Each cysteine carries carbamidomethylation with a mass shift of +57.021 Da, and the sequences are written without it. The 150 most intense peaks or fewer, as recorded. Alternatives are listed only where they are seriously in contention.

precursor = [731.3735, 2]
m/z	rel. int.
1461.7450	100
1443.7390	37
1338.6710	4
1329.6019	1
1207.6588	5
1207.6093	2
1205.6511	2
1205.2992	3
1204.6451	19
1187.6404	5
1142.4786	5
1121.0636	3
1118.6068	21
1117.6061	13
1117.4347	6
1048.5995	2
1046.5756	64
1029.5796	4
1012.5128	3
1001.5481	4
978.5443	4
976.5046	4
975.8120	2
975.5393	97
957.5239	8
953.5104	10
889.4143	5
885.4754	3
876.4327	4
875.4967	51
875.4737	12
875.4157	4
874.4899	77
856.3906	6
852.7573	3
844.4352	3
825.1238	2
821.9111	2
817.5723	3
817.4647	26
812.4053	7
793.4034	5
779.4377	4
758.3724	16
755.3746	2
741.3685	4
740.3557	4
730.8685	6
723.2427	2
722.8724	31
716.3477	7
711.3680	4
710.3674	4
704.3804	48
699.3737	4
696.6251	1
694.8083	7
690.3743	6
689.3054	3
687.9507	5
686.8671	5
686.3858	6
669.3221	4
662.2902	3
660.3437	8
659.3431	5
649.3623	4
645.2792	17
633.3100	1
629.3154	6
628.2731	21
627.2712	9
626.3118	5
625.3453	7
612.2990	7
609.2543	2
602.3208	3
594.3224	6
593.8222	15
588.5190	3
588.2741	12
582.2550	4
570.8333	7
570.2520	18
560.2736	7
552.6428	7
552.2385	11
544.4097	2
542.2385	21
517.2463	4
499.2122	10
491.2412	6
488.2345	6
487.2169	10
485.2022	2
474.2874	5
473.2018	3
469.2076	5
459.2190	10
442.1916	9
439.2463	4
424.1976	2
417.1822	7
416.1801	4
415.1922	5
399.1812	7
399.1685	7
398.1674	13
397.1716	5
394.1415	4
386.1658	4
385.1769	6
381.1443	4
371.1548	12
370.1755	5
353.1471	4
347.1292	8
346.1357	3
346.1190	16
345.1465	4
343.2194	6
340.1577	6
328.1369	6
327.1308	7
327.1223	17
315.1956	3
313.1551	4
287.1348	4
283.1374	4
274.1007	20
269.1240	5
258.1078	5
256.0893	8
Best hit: AGESAATGITEDLVK (confident, 99%)
Formula: C61H104N16O25
Precursor error: -2.3 ppm
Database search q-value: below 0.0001
Protein match: tRNA uridine 5-carboxymethylaminomethyl modification enzyme MnmG (mnmG, A5FL86)
Location: 174-188
Protein's organism: Flavobacterium johnsoniae
Precursor neutral mass: 1460.732 Da
Explained peaks:
  258.1078 b3
  327.1308 b4-H2O
  345.1465 b4
  398.1674 b5-H2O
  399.1685 b5-H2O 13C
  416.1801 b5
  459.2190 a6
  469.2076 b6-H2O
  474.2874 y4
  487.2169 b6
  570.2520 b7-H2O
  588.2741 b7
  593.8222 y12-H2O++
  594.3224 y12-H2O++ 13C
  627.2712 b8-H2O
  645.2792 b8
  686.3858 y6-H2O
  704.3804 y6
  722.8724 parent-NH3++
  740.3557 b9-H2O
  758.3724 b9
  817.4647 y7
  874.4899 y8
  875.4967 y8 13C
  957.5239 y9-H2O
  975.5393 y9
  1046.5756 y10
  1117.6061 y11
  1187.6404 y12-NH3
  1204.6451 y12
  1205.6511 y12 13C
  1461.7450 parent

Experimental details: Sampled organism(s): Flavobacterium johnsoniae. Experimental condition: medium: CYE medium. The proteins underwent trypsin digestion. The mass spectrometer was timsTOF Pro.